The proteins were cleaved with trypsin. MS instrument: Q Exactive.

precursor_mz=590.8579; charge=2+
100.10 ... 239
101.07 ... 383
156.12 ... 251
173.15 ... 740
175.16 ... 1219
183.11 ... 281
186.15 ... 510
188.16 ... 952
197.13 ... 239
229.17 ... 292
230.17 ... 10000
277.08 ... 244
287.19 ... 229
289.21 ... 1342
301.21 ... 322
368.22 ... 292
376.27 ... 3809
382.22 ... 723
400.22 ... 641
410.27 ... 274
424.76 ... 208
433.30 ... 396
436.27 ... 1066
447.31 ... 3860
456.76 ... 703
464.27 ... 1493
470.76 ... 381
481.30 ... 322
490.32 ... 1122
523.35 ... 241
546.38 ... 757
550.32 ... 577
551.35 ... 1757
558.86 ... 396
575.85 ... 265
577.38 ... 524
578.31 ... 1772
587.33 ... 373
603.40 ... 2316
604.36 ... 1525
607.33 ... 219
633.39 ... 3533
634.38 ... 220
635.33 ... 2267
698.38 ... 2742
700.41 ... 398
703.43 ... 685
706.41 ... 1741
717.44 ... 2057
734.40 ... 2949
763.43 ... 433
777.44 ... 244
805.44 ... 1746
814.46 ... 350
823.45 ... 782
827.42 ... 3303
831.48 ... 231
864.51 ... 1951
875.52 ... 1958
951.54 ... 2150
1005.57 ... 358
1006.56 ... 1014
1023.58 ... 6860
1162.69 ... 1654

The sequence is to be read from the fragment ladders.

The precursor has m/z 590.8579 and charge 2+, which gives a neutral mass of 1179.701 Da.

The y-ion series, read from the C-terminus, with a start of 19.018 (water plus a proton):
y1 376.27: +357.25 = K(+229.16)
y2 447.31: +71.04 = A
y3 546.38: +99.07 = V
y4 603.40: +57.02 = G
y5 717.44: +114.04 = N
y6 864.51: +147.07 = F
Difference between MH+ and the last y ion: 316.20 = S with the terminal +229.16

b ladder as read from the N-terminus, with a proton (1.007) as the base:
b2 464.27: +463.26 = a gap (could be A + Y, or F + S, or H + P, after taking off the terminal +229.16, in either order)
b3 578.31: +114.04 = N
b4 635.33: +57.02 = G
b5 734.40: +99.07 = V
b6 805.44: +71.04 = A
Delta (MH+ - H2O - last b): 357.26 = K(+229.16)

The peptide that matches is (+229.16)-SFNGVAK(+229.16), with a calculated mass of 1179.702 Da.

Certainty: very high, 99%
Peak identities:
230.17 → intact tag
447.31 → y2
376.27 → y1
734.40 → b5
603.40 → y4
635.33 → b4
717.44 → y5
864.51 → y6
578.31 → b3
805.44 → b6
706.41 → a5
464.27 → b2
289.21 → a1
436.27 → a2
546.38 → y3
550.32 → a3
700.41 → y5-NH3
777.44 → a6
607.33 → a4